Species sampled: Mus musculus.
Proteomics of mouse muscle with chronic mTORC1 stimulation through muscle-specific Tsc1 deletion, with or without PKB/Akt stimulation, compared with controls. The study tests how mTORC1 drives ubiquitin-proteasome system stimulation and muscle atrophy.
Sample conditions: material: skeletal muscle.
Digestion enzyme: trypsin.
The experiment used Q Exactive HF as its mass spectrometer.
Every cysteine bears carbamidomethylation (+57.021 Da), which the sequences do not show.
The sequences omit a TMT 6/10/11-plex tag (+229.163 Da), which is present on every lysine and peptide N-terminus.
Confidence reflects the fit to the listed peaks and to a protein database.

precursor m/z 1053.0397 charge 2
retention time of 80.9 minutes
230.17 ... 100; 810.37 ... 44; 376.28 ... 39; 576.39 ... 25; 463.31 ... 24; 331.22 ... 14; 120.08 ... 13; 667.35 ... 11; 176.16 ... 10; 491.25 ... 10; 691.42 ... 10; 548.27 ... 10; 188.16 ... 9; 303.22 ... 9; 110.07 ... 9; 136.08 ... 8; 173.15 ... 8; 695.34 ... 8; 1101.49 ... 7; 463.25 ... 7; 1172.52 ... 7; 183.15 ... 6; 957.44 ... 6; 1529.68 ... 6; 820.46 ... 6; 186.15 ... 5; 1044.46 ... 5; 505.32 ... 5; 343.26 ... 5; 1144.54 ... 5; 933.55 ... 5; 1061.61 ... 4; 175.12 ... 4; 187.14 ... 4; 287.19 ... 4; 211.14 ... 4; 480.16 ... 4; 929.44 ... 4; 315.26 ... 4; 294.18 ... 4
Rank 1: TCGFDFSGALEDISK (0.99)
PTMs: only the fixed ones
Elemental formula: C87[13C]8H147N19[15N]2O30S
Monoisotopic mass: 2104.0553 Da
Precursor error: +4.6 ppm
Share of listed intensity explained: 81%
Backbone bonds with an ion: 14 of 14
From protein: Aspartate aminotransferase, mitochondrial (Got2, P05202)
Measured neutral mass: 2104.065 Da
Order taken from the database: none
Fragment assignments:
376.28: y1
463.31: y2
576.39: y3
691.42: y4
820.46: y5
933.55: y6
1061.61: y8
331.22: b1
491.25: b2
548.27: b3
695.34: b4
810.37: b5
957.44: b6
1044.46: b7
1101.49: b8
1172.52: b9
1529.68: b12
303.22: a1
463.25: a2
667.35: a4
929.44: a6
1144.54: a9
480.16: CGFD internal
120.08: imm(F)
230.17: tag ion